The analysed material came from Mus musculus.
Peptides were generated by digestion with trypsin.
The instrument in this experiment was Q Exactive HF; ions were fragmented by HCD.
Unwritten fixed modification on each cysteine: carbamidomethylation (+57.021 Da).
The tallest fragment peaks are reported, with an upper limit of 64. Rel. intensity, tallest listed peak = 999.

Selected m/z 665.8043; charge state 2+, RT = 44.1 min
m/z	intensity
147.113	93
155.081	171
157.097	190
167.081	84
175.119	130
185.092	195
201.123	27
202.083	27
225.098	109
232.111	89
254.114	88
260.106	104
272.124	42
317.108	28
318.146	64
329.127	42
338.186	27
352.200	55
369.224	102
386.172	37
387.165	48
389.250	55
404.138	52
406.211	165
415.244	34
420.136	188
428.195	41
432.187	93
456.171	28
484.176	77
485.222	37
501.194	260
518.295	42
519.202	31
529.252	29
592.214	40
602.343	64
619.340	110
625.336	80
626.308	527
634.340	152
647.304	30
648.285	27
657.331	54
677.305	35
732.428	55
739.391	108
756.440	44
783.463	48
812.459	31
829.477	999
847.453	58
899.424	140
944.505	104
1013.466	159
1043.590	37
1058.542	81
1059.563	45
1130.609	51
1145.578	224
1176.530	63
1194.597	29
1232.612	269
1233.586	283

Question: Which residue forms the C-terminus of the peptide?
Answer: Residue: arginine (R).

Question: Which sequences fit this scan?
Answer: PGYNCLPCPPR (secure, 99%)

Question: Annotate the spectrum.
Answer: b(2) 155.081, y(1) 175.119, b(3) 318.146, y(3)-NH3 352.200, y(3) 369.224, b(4) 432.187, y(4) 529.252, b(5) 592.214, y(5) 626.308, y(6) 739.391, y(7) 899.424, y(8) 1013.466, y(9) 1176.530

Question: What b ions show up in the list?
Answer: b2, b3, b4 and b5.

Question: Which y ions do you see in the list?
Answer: y1, y3, y4, y5, y6, y7, y8 and y9.

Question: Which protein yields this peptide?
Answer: Thrombospondin-1 (Thbs1, P35441), residues 613 to 623.

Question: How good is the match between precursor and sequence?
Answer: The deviation from the calculated m/z of 665.8052 is -1.3 ppm.